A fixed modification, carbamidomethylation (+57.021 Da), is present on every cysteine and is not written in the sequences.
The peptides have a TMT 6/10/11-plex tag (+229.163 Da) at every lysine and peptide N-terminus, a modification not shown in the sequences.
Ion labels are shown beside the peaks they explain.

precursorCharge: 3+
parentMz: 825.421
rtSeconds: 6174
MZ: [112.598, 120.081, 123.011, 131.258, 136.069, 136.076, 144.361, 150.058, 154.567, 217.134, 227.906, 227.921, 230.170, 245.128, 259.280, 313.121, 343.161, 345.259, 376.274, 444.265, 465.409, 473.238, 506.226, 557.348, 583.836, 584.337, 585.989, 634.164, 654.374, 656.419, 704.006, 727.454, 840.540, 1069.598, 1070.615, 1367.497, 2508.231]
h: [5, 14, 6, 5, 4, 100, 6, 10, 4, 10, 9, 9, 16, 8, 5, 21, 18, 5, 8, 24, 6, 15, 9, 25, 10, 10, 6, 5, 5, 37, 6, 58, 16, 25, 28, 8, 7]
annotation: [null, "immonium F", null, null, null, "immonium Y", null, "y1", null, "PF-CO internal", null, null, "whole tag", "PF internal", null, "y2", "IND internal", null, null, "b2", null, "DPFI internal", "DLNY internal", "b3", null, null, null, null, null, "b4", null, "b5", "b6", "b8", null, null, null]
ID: VDIVAINDPFIDLNYMVYM (0.90)
Theoretical neutral mass: 2473.2476 Da
Bond coverage: 8 of 18
From protein: Glyceraldehyde-3-phosphate dehydrogenase (GAPDH, P04406)
Location: 28-46
Species: Homo sapiens
Neutral mass: 2473.241 Da
Order taken from the database: V1-D2, N7-D8, P9-V17

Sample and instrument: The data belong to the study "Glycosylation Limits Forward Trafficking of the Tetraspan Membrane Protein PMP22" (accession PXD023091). Species of origin: Homo sapiens. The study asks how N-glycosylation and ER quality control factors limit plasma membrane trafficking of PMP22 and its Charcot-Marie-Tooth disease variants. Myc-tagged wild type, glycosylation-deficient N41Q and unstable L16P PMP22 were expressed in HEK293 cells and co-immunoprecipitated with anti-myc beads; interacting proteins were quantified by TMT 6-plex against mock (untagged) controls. Conditions of this sample: strain: HEK293; material: cell lysate; treatment: anti-myc co-immunoprecipitation (PMP22 bait); extract: anti-myc immunoprecipitate; method: TMT 6-plex, MudPIT LC-MS/MS. The digestion used trypsin. Note that fragmentation was by HCD.